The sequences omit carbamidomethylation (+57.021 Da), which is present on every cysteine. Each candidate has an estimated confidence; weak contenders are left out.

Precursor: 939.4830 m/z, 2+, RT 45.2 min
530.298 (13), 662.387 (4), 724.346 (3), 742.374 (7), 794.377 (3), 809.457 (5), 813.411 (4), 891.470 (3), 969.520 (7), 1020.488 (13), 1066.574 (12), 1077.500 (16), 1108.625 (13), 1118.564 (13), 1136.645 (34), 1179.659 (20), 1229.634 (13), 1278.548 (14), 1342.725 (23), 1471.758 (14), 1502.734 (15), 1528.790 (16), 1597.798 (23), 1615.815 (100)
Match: LPPKPLEFWAYEGSPF
Match confidence: strong, 85%
Not ruled out: something unlisted (very weak, 15%)
Modified residues: none
Chemical formula: C94H128N18O23
Theoretical neutral mass: 1876.9400 Da
Mass error: +6.1 ppm
Intensity explained: 55%
Bonds covered: 6 of 15
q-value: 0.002
Peptide ends: one end was not made by the enzyme
Explained peaks: b9 1108.625, b10 1179.659, b11 1342.725, b12 1471.758, b13 1528.790, b14 1615.815, b14-18 1597.798, int(PPKPLE) 662.387

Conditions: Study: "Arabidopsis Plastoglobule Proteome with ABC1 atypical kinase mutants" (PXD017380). Sample from Arabidopsis thaliana. Experimental condition: strain: Col-0; time: 2.5 weeks growth; medium: soil, 16 hour photoperiod. Proteins were proteolysed with trypsin. The measurements were made on Q Exactive.